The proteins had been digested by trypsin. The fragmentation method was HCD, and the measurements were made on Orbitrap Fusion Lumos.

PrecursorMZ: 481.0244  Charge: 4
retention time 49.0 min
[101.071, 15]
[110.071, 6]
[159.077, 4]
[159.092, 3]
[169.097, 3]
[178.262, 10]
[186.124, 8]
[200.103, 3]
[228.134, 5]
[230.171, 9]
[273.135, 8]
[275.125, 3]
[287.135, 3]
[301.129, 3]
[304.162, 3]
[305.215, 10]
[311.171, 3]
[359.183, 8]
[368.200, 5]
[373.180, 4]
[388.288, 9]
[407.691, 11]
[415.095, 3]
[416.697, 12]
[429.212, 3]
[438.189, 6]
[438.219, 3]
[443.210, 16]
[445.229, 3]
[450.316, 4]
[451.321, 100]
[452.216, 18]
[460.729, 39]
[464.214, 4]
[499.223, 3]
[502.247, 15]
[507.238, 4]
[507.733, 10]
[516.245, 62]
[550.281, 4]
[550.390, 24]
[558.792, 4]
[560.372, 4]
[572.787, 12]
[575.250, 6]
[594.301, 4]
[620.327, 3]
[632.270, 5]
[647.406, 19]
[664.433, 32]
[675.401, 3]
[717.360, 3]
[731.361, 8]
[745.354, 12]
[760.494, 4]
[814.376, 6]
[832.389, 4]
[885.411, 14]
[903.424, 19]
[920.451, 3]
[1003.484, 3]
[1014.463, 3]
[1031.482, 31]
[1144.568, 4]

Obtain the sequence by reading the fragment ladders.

The precursor ion at m/z 481.0244 carries charge 4+, so its neutral mass is 1920.068 Da.

y series, C-terminal residue first, counted from water plus a proton (19.018):
y1 451.321: +432.303 = K(+304.21)
y2 550.390: +99.069 = V
y3 664.433: +114.043 = N
From the final y ion to the full peptide (MH+): 1256.64 = an unassigned stretch

The b series goes from the N-terminus, and its starting value is a proton (1.007):
b2 301.129: +300.122 = perhaps H + Y, or N + W (order unknown)
b3 438.189: +137.060 = H
b4 575.250: +137.061 = H
b5 632.270: +57.020 = G
b6 745.354: +113.084 = L/I
b7 832.389: +87.035 = S
b8 903.424: +71.035 = A
b9 1031.482: +128.058 = Q
b10 1144.568: +113.086 = L/I

Given the precursor mass, the b ion at 1144.568 and the y ion at 664.433 break bonds that are 113.08 apart: L/I

Partial sequence: (300.122 Da)HHGLSAQLLNVK(tmtpro). Leu and Ile weigh the same, so both are written L.

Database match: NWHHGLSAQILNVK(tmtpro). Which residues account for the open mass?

NW weighs 300.122, for the gap of 300.122.
The peptide's calculated mass is 1920.065 Da.

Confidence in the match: confident
Ions assigned: {"y1": 451.321, "y2": 550.390, "y3": 664.433, "b2": 301.129, "b3": 438.189, "b4": 575.250, "b5": 632.270, "b6": 745.354, "b6++": 373.180, "b7": 832.389, "b7++": 416.697, "b8": 903.424, "b8++": 452.216, "b9": 1031.482, "b9++": 516.245, "b10": 1144.568, "b10++": 572.787, "y3-NH3": 647.406, "y4-NH3": 760.494, "b7-H2O": 814.376, "b7-H2O++": 407.691, "b8-H2O": 885.411, "b8-H2O++": 443.210, "b9-NH3": 1014.463, "b9-H2O++": 507.238, "b9-NH3++": 507.733, "b11-H2O++": 620.327, "a2": 273.135, "a6": 717.360, "a9": 1003.484, "int SA": 159.077, "int AQ": 200.103, "int LN": 228.134, "int HH": 275.125, "int SAQ": 287.135, "int HHGL": 445.229, "imm(Q)": 101.071, "imm(H)": 110.071, "imm(W)": 159.092, "intact tag": 305.215}